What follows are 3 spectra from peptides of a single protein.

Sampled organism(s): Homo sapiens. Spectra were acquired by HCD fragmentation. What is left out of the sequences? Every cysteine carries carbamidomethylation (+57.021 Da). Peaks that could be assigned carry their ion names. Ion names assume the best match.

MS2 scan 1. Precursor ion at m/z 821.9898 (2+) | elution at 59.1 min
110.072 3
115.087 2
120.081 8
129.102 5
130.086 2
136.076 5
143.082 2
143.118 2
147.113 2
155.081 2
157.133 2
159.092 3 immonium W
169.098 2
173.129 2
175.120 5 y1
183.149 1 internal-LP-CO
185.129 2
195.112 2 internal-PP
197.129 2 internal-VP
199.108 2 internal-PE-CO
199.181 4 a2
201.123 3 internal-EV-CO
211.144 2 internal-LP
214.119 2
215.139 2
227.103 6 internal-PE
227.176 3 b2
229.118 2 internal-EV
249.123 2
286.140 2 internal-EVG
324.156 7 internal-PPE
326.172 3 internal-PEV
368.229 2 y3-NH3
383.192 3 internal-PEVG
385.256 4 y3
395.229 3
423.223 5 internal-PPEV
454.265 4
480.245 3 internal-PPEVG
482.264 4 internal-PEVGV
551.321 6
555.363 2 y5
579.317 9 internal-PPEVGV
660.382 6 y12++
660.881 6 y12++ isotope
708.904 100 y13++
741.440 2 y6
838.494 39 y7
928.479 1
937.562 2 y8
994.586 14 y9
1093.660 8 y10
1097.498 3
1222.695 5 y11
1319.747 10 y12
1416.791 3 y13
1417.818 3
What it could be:
  LLPPEVGVPWGLPLR, 0.99

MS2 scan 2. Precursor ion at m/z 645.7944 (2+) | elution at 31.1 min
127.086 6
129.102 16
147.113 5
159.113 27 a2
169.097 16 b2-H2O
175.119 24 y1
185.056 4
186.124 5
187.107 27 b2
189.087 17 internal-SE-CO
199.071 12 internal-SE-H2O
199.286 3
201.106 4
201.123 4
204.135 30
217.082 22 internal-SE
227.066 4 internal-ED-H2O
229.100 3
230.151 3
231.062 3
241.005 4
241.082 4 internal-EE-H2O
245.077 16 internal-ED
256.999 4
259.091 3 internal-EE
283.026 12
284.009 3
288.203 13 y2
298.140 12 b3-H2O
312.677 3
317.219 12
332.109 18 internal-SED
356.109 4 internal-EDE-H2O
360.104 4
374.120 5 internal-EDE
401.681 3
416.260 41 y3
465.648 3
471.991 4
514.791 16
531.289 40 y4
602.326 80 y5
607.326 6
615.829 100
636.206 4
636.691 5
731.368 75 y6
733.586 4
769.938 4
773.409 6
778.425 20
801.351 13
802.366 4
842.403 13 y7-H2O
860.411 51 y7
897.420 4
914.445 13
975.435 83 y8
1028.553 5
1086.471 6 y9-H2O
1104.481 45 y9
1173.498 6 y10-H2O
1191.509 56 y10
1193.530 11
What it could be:
  VSEDEEADQLR, 0.99

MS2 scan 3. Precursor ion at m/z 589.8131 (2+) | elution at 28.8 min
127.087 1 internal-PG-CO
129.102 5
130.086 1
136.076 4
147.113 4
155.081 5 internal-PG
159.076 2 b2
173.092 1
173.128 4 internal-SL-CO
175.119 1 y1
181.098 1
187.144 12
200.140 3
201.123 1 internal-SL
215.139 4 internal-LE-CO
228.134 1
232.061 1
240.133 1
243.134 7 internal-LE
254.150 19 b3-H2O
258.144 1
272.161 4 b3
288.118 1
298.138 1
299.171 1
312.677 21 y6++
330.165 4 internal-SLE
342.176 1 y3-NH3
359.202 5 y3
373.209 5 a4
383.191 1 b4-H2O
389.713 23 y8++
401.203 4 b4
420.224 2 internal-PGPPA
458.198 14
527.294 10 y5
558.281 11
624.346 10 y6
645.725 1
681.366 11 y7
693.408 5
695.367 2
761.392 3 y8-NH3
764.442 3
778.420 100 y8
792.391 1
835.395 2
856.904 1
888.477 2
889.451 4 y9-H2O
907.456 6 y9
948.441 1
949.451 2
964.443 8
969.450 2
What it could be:
  ASLEPGPPAPSR, 0.99

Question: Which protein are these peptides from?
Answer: Peroxisomal leader peptide-processing protease (TYSND1, Q2T9J0).

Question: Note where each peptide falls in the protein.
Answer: ASLEPGPPAPSR (111-122), VSEDEEADQLR (170-180), LLPPEVGVPWGLPLR (323-337).

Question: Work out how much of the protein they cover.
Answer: The peptides cover 38 of the 566 residues, i.e. 7%.